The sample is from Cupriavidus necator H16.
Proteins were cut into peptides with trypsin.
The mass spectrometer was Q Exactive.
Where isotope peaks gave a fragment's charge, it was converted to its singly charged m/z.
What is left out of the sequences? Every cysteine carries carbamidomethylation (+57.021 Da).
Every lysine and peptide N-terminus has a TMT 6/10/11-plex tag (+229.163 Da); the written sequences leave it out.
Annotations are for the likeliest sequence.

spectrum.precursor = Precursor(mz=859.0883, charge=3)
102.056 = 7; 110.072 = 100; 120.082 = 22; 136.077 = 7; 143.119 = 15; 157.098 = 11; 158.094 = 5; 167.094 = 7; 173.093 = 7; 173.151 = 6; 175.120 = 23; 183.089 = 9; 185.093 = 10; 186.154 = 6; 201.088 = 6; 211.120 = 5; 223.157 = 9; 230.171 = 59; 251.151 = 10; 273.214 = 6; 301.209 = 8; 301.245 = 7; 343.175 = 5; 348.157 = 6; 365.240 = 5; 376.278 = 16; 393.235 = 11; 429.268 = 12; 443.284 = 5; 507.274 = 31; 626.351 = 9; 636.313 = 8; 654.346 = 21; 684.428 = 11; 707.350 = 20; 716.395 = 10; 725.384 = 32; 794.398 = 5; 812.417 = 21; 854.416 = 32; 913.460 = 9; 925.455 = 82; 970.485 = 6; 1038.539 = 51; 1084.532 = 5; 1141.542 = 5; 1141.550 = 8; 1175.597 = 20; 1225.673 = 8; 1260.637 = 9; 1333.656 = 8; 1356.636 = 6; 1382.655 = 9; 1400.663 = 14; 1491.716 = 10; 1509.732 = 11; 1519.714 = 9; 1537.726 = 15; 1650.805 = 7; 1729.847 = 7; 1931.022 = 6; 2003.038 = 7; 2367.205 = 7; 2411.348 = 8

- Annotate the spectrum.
  y1+	175.120
y5+	636.313
y6+	707.350
y7+	854.416
y8+	925.455
y9+	1038.539
y10+	1175.597
y12+	1333.656
b1+	393.235
b2+	507.274
b3+	654.346
b4+	725.384
b5+	812.417
b6+	913.460
b7+	970.485
b8+	1084.532
b9+	1141.550
b12+	1400.663
b13+	1537.726
b14+	1650.805
y1-NH3+	158.094
y3-NH3+	343.175
b5-H2O+	794.398
b12-H2O+	1382.655
b13-H2O+	1519.714
a1+	365.240
a3+	626.351
a13+	1509.732
internal AE-CO	173.093
internal AE	201.088
internal HL-CO	223.157
internal HL	251.151
internal FAE	348.157
immonium E	102.056
immonium H	110.072
immonium F	120.082
immonium Y	136.077
tag ion	230.171

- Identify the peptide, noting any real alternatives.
  YNFASTGNGTGTHLAFAEFNAR [confident]

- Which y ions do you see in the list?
  y1, y5, y6, y7, y8, y9, y10 and y12.

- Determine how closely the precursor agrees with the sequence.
  m/z (calc) = 859.0891; error = -0.9 ppm.

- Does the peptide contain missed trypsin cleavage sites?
  Count: 0.